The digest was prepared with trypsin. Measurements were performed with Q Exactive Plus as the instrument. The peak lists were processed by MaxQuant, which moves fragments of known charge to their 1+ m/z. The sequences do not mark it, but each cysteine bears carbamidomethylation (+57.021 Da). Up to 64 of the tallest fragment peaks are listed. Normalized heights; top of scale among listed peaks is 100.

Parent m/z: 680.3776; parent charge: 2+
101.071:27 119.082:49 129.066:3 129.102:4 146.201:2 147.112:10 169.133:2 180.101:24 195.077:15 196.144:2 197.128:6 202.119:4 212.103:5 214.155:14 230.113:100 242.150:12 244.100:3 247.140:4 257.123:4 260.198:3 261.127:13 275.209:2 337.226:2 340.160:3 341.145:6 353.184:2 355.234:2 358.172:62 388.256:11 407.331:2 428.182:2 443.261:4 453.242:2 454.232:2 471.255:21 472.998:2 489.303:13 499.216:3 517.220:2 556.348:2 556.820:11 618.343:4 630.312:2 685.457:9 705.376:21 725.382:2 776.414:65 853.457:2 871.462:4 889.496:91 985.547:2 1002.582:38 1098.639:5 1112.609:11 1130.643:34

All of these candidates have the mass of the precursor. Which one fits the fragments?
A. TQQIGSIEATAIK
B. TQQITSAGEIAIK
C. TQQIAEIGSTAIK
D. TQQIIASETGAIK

The answer is D, TQQIIASETGAIK.

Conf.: 99%
Fragment assignments: 147.112 y_1 +K, 260.198 y_2 +I, 388.256 y_4 +GA, 489.303 y_5 +T, 618.343 y_6 +E, 705.376 y_7 +S, 776.414 y_8 +A, 889.496 y_9 +I, 1002.582 y_10 +I, 1130.643 y_11 +Q, 230.113 b_2 +TQ, 358.172 b_3 +Q, 471.255 b_4 +I, 129.102 y_1-H2O, 985.547 y_10-NH3, 556.820 y_11-H2O++, 212.103 b_2-H2O, 340.160 b_3-H2O, 341.145 b_3-NH3, 453.242 b_4-H2O, 454.232 b_4-NH3, 725.382 b_7-NH3, 202.119 a_2, 443.261 a_4, 129.066 internal-GA, 214.155 internal-QI-CO, 242.150 internal-QI, 257.123 internal-QQ, 355.234 internal-QII, 101.071 immonium Q